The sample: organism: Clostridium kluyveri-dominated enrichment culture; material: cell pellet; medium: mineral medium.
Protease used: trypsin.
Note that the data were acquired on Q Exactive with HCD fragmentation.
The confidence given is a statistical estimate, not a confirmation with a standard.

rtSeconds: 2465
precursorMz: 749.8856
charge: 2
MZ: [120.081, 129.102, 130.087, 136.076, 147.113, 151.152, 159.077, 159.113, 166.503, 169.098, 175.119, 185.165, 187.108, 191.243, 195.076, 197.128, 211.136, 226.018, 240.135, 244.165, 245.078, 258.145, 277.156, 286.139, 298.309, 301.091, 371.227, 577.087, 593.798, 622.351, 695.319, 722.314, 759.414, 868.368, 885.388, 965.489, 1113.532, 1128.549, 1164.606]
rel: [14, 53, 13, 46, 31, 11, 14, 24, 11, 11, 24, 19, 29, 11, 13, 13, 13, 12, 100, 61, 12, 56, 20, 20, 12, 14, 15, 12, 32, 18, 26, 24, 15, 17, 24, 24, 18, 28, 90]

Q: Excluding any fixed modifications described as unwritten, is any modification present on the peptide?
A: Modifications to report: none.

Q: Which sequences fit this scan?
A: ASVLYNQDNHLPK
Confidence: very strong, 99%
Other candidates: none

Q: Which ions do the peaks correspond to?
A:
m/z 147.113: y1+ +K
m/z 244.165: y2+ +P
m/z 965.489: y8+
m/z 1128.549: y9+ +Y
m/z 159.077: b2+ +AS
m/z 258.145: b3+ +V
m/z 371.227: b4+ +L
m/z 129.102: y1-H2O+
m/z 130.087: y1-NH3+
m/z 240.135: b3-H2O+
m/z 136.076: Imm-Y

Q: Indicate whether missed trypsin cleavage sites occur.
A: No.